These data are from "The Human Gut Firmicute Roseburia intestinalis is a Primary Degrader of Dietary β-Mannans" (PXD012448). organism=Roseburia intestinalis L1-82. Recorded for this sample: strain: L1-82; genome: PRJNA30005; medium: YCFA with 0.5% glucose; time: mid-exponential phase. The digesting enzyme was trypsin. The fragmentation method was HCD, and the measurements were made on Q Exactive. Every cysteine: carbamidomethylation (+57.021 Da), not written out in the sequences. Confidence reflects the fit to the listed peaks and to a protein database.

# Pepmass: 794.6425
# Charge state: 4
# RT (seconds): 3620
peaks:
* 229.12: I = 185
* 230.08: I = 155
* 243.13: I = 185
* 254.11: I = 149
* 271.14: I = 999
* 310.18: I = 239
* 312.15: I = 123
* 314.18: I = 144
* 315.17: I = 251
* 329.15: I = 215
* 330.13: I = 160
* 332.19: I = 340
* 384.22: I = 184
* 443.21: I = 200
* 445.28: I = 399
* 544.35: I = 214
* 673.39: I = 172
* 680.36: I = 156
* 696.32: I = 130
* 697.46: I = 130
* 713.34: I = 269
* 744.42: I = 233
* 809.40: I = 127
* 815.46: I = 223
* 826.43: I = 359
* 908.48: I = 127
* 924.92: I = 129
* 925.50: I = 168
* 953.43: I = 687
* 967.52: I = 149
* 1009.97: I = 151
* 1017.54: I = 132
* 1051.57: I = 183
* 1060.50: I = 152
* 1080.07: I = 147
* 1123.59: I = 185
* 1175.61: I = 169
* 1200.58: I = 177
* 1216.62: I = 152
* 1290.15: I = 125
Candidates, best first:
- NGVIEEALVETIGCSGMTHSAAMAAEVLQGK with an M+2 precursor: 99%
Formula: C132H221N37O47S3 | Monoisotopic mass: 3172.5203 Da | Matched intensity: 76% | Species: Roseburia intestinalis | Order not fixed by the main ion series: N1-V3, E5-A7, C14-H19, S20-A21, A22-M23, Q29-K31
Explained peaks: y3 332.19, y4 445.28, y5 544.35, y6 673.39, y7 744.42, y8 815.46, y10 1017.54, y12 1175.61, y18++ 924.92, y19++ 953.43, y20++ 1009.97, y21++ 1060.50, b3 271.14, b4 384.22, b7 713.34, b8 826.43, b9 925.50, y3-H2O 314.18, y3-NH3 315.17, b3-NH3 254.11, b7-NH3 696.32, b8-NH3 809.40, b9-NH3 908.48, internal VE 229.12, internal IE 243.13, internal EEA 330.13, internal IEEA 443.21